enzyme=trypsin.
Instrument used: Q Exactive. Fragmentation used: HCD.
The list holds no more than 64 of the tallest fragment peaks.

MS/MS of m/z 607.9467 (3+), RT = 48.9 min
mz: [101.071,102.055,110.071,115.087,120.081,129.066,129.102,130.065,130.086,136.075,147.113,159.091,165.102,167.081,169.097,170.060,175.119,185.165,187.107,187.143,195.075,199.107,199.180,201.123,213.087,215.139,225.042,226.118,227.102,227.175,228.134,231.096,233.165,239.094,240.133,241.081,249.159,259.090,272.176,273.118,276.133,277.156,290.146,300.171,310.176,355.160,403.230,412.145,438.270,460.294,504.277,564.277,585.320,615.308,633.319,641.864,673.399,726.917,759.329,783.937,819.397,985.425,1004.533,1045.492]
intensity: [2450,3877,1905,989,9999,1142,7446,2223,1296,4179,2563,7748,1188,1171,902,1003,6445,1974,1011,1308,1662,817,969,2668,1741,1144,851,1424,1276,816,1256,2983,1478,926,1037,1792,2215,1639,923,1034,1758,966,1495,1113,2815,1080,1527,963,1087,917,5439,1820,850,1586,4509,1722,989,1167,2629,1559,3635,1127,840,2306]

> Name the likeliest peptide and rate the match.
EEFQKDPEWETIDR
Probability correct: 0.99

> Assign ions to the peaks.
101.071: immonium Q | 102.055: a1 | 120.081: immonium F | 159.091: immonium W | 175.119: y1 | 187.143: internal-TI-CO | 199.107: internal-PE-CO | 213.087: internal-DP | 215.139: internal-TI | 227.102: internal-PE | 231.096: a2 | 241.081: b2-H2O | 259.090: b2 | 273.118: y2-NH3 | 276.133: internal-FQ | 290.146: y2 | 403.230: y3 | 504.277: y4 | 615.308: y5-H2O | 633.319: y5 | 759.329: b6-H2O | 819.397: y6 | 985.425: b8-H2O | 1045.492: y8

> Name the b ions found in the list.
b2.

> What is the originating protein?
Calcium binding EF-hand protein (NUCB1, O16124), residues 319 to 332.